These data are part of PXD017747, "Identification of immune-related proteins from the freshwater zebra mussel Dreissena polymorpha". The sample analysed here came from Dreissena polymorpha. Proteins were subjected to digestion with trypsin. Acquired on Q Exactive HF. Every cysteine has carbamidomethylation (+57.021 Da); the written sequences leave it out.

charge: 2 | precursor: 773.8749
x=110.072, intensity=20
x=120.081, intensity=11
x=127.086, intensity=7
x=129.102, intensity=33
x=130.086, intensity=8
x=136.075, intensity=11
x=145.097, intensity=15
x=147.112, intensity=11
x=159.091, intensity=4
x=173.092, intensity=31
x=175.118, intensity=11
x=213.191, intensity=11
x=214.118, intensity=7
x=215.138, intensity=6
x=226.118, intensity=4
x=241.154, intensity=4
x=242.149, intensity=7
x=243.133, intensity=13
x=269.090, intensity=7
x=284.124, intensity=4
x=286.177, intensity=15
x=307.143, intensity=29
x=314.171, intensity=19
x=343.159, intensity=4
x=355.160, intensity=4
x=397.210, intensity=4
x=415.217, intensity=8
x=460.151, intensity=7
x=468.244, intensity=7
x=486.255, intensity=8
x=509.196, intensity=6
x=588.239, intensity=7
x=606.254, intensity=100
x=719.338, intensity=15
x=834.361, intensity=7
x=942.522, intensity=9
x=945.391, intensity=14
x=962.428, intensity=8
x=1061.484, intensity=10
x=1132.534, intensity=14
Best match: TALEAVQDIPSDCK
Estimated confidence: firm
Mods: only the fixed ones
Chemical formula: C64H107N17O25S
Calculated mass: 1545.7345 Da
Bonds covered: 11 of 13
From protein: Uncharacterized protein (DPMN_181711, A0A9D4DCV2)
Organism: Dreissena polymorpha
Neutral mass: 1545.735 Da
Fragment annotation:
129.10 → y1-H2O
130.09 → y1-NH3
145.10 → a2
147.11 → y1
173.09 → b2
215.14 → LE-CO internal
243.13 → LE internal
286.18 → b3
307.14 → y2
314.17 → ALE internal
343.16 → VQD internal
397.21 → b4-H2O
415.22 → b4
460.15 → PSDC internal
468.24 → b5-H2O
486.26 → b5
509.20 → y4
588.24 → y5-H2O
606.25 → y5
719.34 → y6
834.36 → y7
945.39 → y8-NH3
962.43 → y8
1061.48 → y9
1132.53 → y10